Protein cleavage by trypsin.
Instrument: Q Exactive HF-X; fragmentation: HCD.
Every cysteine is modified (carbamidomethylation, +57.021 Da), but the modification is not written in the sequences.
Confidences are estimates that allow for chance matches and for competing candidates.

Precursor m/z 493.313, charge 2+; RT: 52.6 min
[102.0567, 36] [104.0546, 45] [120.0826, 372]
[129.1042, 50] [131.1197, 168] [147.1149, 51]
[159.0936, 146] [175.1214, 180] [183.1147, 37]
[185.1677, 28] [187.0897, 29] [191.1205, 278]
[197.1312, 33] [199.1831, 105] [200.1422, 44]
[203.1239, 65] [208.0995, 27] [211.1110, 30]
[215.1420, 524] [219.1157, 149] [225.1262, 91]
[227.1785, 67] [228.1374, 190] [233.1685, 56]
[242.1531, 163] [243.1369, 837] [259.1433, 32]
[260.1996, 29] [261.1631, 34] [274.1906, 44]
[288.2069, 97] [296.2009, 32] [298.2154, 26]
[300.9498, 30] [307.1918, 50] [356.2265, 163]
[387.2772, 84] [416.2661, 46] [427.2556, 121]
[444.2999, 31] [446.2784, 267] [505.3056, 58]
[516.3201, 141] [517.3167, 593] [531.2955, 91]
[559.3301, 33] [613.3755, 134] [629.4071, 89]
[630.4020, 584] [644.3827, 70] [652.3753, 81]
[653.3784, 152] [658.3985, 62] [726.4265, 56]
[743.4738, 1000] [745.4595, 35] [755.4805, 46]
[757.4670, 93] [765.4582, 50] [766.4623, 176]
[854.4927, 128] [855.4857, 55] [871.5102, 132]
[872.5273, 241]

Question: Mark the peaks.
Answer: {"y1": 175.1214, "y4": 446.2784, "y5": 517.3167, "y6": 630.4020, "y8": 872.5273, "b2": 243.1369, "b3": 356.2265, "y2-NH3": 259.1433, "y6-NH3": 613.3755, "y6-NH3++": 307.1918, "b2-H2O": 225.1262, "a2": 215.1420, "internal IL-CO": 199.1831, "internal IL": 227.1785, "internal LAG": 242.1531, "internal ILA": 298.2154, "immonium E": 102.0567}

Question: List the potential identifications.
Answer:
1. IEILAGLTR 99%

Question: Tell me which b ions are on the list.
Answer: b2 and b3.